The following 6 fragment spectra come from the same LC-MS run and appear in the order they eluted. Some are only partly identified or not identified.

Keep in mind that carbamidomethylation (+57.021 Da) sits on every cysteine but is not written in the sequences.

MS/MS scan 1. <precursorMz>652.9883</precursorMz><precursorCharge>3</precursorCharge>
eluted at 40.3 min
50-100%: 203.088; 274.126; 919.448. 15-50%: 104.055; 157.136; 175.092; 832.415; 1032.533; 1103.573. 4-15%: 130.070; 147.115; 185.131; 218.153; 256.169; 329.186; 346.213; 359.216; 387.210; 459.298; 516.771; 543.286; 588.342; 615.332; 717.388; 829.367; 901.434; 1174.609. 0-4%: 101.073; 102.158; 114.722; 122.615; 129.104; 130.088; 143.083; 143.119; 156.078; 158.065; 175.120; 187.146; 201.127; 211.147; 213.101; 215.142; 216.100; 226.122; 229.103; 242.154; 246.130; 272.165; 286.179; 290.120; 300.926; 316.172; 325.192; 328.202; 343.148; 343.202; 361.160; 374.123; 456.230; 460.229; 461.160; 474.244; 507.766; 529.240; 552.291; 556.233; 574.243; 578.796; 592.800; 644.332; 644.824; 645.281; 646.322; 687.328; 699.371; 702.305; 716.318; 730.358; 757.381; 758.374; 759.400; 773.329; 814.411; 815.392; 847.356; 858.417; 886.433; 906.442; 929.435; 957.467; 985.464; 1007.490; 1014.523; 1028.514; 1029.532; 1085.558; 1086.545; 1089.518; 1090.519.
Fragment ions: imm. Q (101.07), y(1) (175.12), y(3)-NH3 (387.21), b(5) (529.24), y(5) (615.33), y(6) (730.36), b(7) (829.37), y(7) (858.42), a(9) (957.47), b(9) (985.46), y(9) (1028.51)
Match: REGADWNVGIQDPNQTR isolated at M+1 - low

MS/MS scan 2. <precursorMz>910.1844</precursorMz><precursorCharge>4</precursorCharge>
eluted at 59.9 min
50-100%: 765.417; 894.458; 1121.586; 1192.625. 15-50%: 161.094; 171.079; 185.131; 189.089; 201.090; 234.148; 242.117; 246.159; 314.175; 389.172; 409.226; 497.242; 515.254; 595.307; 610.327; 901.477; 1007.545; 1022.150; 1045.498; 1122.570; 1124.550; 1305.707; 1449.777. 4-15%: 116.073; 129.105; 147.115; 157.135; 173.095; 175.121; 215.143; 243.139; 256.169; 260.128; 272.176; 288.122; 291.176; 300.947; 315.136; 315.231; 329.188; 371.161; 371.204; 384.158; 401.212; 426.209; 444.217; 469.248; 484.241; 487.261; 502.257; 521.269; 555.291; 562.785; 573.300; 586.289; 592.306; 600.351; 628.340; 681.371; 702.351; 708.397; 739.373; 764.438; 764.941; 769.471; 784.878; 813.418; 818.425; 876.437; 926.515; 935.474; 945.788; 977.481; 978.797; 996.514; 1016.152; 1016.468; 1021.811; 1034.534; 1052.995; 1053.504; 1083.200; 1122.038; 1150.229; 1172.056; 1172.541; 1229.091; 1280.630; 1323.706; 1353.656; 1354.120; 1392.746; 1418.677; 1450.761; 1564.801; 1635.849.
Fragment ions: y(1)-H2O (129.11), y(1) (147.12), a(2) (161.09), b(2)-H2O (171.08), b(2) (189.09), y(2) (234.15), b(3)-H2O (242.12), b(3) (260.13), SAE internal (288.12), AEL internal (314.18), b(4)-H2O (371.16), b(4) (389.17), b(5)-H2O (484.24), b(5) (502.26), y(5) (521.27), y(10) 2+ (562.79), b(6) (573.30), y(6) (592.31), y(7) (739.37), y(14) 2+ (784.88), y(8) (876.44), y(9) (977.48), y(26) 3+ (978.80), y(27) 3+ (1021.81), y(27) 3+ iso1 (1022.15), y(28) 3+ (1045.50), y(19) 2+ (1053.00), y(19) 2+ iso1 (1053.50), y(10) (1124.55)
Match: TSAELAEVESYLTHSTSFNCQGVFTHFATADSK isolated at M+2 - moderate; TSAELAEVESYLTHSTSFN(deam)CQGVFTHFATADSK isolated at M+1 - very low
A deamidated peptide is hard to tell from a heavier isotope of the unmodified one.
Species: Carnobacterium maltaromaticum

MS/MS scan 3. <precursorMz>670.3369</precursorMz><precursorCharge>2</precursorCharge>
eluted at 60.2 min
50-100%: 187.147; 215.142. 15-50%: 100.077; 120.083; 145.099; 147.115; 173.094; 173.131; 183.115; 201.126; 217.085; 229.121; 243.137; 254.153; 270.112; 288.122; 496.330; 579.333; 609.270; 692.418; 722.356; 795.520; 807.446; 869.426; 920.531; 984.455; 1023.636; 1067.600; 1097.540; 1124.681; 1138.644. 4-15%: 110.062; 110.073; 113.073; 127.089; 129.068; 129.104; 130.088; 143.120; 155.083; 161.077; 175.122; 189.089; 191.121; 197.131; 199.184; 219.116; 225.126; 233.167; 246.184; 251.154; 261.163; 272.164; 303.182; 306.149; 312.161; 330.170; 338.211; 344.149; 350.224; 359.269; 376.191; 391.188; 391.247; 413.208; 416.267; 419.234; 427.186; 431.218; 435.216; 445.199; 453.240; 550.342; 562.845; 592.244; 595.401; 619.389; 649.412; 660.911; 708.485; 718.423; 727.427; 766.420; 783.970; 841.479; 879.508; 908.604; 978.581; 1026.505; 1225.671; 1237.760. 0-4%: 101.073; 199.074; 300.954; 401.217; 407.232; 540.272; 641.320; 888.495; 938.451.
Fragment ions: imm. F (120.08), y(1) (175.12), a(2) (215.14), b(2)-H2O (225.13), b(2) (243.14), b(3)-H2O (338.21), LDF internal (376.19), y(6) 2+ (435.22), b(4)-H2O (453.24), y(8)-H2O 2+ (540.27), y(4)-NH3 (592.24), y(4) (609.27), y(5) (722.36), y(6) (869.43), y(7) (984.46), y(8) (1097.54)
Match: EILDFIW(diox)SER - high
Matched intensity: 27%
Species: Carnobacterium maltaromaticum
Order taken from the database: E1-I2, W7-E9

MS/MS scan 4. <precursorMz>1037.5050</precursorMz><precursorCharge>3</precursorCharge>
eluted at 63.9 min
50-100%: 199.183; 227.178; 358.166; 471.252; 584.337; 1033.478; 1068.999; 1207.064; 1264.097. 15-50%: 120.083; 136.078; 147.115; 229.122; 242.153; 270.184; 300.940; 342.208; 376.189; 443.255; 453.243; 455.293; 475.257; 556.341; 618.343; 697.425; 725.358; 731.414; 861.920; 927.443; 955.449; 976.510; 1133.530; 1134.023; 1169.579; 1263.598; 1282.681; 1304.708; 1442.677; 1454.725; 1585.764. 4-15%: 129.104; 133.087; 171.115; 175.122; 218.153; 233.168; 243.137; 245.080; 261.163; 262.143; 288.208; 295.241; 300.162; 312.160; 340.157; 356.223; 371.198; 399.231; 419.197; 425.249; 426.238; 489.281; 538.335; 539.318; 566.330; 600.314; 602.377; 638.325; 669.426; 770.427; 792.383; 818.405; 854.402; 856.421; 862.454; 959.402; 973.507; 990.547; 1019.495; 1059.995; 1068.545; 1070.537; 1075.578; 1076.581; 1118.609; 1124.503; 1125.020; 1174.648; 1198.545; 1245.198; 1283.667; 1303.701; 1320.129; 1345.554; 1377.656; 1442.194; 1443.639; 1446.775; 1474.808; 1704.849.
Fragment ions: imm. F (120.08), y(1)-H2O (129.10), imm. Y (136.08), y(1) (147.12), a(2) (199.18), b(2) (227.18), DL internal (229.12), LF-CO internal (233.17), LE internal (243.14), ED internal (245.08), LF internal (261.16), y(2) (262.14), LED-H2O internal (340.16), DLL internal (342.21), b(3) (356.22), LED internal (358.17), y(3) (376.19), a(4) (443.26), b(4)-H2O (453.24), b(4) (471.25), y(4) (475.26), DLLF internal (489.28), a(5) (556.34), b(5)-H2O (566.33), b(5) (584.34), y(5) (638.33), a(6) (669.43), b(6) (697.43), y(6) (725.36), y(7) (854.40), y(15) 2+ (861.92), y(16) 2+ (927.44), y(8) (955.45), y(18) 2+ (1033.48), y(19)-H2O 2+ (1060.00), y(9) (1068.55), y(19) 2+ (1069.00), y(20) 2+ (1133.53), y(20) 2+ iso1 (1134.02), y(10) (1169.58), y(21)-NH3 2+ (1198.55), y(21) 2+ (1207.06), y(22) 2+ (1263.60), y(22) 2+ iso1 (1264.10), y(11) (1282.68), y(24) 2+ (1377.66), y(13) (1454.73), y(14) (1585.76)
Match: LLEDLLFEAPDMHMGDITITESYVNDK isolated at M+1 - very high
Matched intensity: 69%
Species: Carnobacterium maltaromaticum
Order taken from the database: P10-D11, G15-D16

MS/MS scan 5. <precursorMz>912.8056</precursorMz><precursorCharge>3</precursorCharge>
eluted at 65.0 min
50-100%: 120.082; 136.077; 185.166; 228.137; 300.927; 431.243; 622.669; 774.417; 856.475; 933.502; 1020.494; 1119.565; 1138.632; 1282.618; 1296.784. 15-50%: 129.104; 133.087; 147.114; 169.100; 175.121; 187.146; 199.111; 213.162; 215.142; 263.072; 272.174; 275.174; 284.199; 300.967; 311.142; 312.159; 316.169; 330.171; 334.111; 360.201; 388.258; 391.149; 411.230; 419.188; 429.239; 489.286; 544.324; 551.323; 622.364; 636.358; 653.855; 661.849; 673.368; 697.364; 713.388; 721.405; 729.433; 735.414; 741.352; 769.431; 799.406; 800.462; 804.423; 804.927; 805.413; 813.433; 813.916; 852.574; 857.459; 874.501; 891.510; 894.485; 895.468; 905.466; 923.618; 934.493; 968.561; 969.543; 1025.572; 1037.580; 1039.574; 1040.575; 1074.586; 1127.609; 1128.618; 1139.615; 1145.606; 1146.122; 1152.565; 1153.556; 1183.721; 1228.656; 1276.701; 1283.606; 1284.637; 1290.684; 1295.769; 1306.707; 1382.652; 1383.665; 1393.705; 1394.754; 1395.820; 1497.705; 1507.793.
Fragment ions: imm. F (120.08), imm. Y (136.08), y(1) (175.12), b(3) (284.20), PAF internal (316.17), y(3) (360.20), b(8)-NH3 2+ (429.24), y(4) (431.24), y(5) (544.32), b(12) 2+ (653.86), y(6) (673.37), y(7) (774.42), y(14) 2+ (799.41), b(8) (874.50), y(8) (905.47), y(9) (1020.49), b(9) (1037.58), y(10) (1119.57), b(10) (1138.63), y(11) (1282.62), b(12) (1306.71)
Match: IGIDKLSFYTPAFYVDMTELANAR isolated at M+1 - very high
Matched intensity: 30%
Species: Carnobacterium maltaromaticum
Order taken from the database: I1-I3, D4-F8, P11-A12, N22-A23

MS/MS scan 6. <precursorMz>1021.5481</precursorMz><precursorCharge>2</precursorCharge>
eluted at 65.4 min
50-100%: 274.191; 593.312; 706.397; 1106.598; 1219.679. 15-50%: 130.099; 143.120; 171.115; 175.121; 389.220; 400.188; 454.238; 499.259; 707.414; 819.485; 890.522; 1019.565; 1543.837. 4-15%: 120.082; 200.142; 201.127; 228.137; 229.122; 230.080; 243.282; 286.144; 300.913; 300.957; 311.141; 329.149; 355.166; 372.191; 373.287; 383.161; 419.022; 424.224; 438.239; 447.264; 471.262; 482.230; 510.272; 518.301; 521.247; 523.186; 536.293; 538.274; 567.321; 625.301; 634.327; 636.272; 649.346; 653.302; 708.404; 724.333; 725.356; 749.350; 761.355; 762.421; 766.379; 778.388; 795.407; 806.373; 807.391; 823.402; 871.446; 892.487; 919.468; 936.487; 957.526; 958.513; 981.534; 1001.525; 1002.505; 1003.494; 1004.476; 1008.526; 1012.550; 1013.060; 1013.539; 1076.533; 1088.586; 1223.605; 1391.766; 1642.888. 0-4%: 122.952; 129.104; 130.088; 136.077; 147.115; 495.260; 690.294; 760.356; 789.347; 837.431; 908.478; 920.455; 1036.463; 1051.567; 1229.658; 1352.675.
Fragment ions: imm. F (120.08), a(2) (143.12), b(2) (171.12), y(1) (175.12), IS internal (201.13), DN internal (230.08), y(2) (274.19), b(3) (286.14), VNN(-nh3) internal (311.14), VDN internal (329.15), y(3)-NH3 (372.19), b(4)-NH3 (383.16), y(3) (389.22), b(4) (400.19), VNN(-nh3)I internal (424.22), NN(-nh3)II internal (438.24), a(5) (471.26), b(5)-NH3 (482.23), b(5) (499.26), y(4) (536.29), y(5) (593.31), y(6) (706.40), a(8) (795.41), b(8)-NH3 (806.37), y(7) (819.49), b(8) (823.40), y(8) (890.52), b(9)-NH3 (919.47), b(9) (936.49), y(9) (1019.57), y(10)-H2O (1088.59), y(10) (1106.60), y(11) (1219.68), b(12) (1223.61), y(14) (1543.84), y(15) (1642.89)
Match: AVDNVNN(-nh3)IISEAILGFDVR - very low; AVDNVN(-nh3)NIISEAILGFDVR - very low
The site of the modification is ambiguous.

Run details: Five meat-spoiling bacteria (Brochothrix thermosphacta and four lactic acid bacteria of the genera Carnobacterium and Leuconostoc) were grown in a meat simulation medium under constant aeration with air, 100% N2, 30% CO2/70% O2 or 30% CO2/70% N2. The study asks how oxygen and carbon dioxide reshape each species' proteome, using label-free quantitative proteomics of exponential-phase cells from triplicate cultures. Experimental condition: material: bacterial cells; medium: meat simulation medium; time: exponential growth phase. Cleavage enzyme: trypsin. Setup: Q Exactive HF-X, HCD.